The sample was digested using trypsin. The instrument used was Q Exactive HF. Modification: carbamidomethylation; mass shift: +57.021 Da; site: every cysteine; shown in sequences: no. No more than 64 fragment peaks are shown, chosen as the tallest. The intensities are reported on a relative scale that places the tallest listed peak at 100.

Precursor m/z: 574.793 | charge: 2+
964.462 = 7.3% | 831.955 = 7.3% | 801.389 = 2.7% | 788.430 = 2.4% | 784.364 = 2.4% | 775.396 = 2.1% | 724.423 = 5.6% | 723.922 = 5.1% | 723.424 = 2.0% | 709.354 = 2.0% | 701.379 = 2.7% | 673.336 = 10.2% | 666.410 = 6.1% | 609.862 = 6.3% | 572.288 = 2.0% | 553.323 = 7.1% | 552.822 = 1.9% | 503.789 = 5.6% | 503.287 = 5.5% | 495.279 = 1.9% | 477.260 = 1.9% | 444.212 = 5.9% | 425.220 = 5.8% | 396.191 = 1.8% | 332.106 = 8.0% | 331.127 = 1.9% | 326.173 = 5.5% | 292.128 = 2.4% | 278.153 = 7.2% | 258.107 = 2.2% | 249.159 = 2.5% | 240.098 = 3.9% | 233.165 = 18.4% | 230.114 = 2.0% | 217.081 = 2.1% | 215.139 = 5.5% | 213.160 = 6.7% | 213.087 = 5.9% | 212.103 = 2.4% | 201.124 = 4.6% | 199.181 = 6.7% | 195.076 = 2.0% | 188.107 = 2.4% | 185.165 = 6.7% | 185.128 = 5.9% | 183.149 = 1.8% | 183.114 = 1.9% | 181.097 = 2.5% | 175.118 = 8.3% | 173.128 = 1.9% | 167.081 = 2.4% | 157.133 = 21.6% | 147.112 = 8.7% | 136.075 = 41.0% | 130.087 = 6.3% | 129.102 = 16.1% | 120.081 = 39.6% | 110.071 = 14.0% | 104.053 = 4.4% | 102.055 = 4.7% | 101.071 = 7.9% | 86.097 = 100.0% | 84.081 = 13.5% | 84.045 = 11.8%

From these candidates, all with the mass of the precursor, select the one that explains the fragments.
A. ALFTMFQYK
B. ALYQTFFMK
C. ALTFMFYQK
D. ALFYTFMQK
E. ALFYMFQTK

Candidate B.

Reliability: 0.99
Ion assignments:
Q-NH3 immonium 84.045
K-NH3 immonium 84.081
L/I immonium 86.097
Q immonium 101.071
M immonium 104.053
F immonium 120.081
y1-H2O+ 129.102
y1-NH3+ 130.087
Y immonium 136.075
y1+ 147.112
a2+ 157.133
b2+ 185.128
QT-H2O internal 212.103
QT internal 230.114
y2+ 278.153
YQ internal 292.128
TFF internal 396.191
y3+ 425.220
y4+ 572.288
y5+ 673.336
y6-NH3+ 784.364
y6+ 801.389
y7+ 964.462